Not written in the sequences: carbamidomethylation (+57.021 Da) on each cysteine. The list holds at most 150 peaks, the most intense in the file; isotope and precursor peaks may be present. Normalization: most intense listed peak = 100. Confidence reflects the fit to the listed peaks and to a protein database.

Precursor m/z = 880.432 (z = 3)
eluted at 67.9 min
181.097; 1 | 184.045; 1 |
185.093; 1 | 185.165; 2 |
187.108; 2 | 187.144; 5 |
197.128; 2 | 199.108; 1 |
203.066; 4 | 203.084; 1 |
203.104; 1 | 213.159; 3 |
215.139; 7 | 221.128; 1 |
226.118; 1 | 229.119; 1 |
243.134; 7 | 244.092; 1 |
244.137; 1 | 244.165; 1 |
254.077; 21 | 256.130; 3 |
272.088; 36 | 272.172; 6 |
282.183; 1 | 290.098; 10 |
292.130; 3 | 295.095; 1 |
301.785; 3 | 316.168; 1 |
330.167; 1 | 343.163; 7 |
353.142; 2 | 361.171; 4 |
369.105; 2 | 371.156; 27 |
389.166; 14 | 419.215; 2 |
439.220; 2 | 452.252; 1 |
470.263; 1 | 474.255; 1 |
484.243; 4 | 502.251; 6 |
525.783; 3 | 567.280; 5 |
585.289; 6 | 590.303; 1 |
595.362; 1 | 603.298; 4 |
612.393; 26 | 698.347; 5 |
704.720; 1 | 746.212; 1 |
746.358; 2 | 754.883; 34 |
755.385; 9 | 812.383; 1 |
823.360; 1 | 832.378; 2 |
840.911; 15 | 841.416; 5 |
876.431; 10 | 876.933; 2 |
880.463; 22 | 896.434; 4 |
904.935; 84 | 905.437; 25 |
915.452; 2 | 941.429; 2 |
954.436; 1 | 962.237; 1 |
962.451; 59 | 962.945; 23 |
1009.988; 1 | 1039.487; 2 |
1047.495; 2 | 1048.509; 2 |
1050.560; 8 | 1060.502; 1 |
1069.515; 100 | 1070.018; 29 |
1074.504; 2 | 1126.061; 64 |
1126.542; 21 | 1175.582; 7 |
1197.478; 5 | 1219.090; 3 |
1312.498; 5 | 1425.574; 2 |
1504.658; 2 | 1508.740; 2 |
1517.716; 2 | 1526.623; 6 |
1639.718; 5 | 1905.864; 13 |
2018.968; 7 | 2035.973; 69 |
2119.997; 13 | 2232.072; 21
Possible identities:
#1 DSSVLTLDGAGDISEEHWDALRPR - 99%
Chemical formula: C112H175N33O41; Explained intensity: 71%; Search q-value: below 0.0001; From protein: SUN domain-containing protein (SMACR_01167, A0A8S8ZGP4); Residues: 660-683; Measured neutral mass: 2638.274 Da; Residues whose order the peaks leave open: D1-S2, G11-D12, S14-E15, H17-D19, A20-R22, P23-R24
Annotation:
y2	272.172
y5	612.393
y8	1050.560
y8++	525.783
y9++	590.303
y11++	698.347
y12++	754.883
y14++	840.911
y15++	876.431
y16++	904.935
y17++	962.451
y19++	1069.515
y20++	1126.061
y21++	1175.582
b2	203.066
b3	290.098
b4	389.166
b5	502.251
b6	603.298
y5-NH3	595.362
y18-H2O	2018.968
y18-H2O++	1009.988
y19-H2O	2119.997
y19-H2O++	1060.502
b3-H2O	272.088
b4-H2O	371.156
b5-H2O	484.243
b6-H2O	585.289
a4	361.171
a5	474.255
int. VL-CO	185.165
int. SV	187.108
int. LT-CO	187.144
int. LT-H2O	197.128
int. VL	213.159
int. LT	215.139
int. LD	229.119
int. DGA	244.092
int. TLD	330.167
y12++ M+1	755.385
y14++ M+1	841.416
y15++ M+1	876.933
y16++ M+1	905.437
y17++ M+1	962.945
y19++ M+1	1070.018

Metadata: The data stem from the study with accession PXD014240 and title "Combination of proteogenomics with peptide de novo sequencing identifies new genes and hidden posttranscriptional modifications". Sample source (organism): Sordaria macrospora. Proteogenomics study refining the genome annotation of the model fungus Sordaria macrospora by combining database searches, six-frame translation and de novo peptide sequencing. Wild-type mycelium was grown in different media (BMM, CM, SWG) and for different times (2 to 7 days) to cover developmental and physiological states, including detection of A-to-I RNA editing events. Sample details: strain: R19027 (wild type); genotype: wild type; genome: PRJNA391581; material: mycelium; time: 7 days; medium: BMM liquid medium; method: trypsin digestion, pH 8. Digestion was done with trypsin.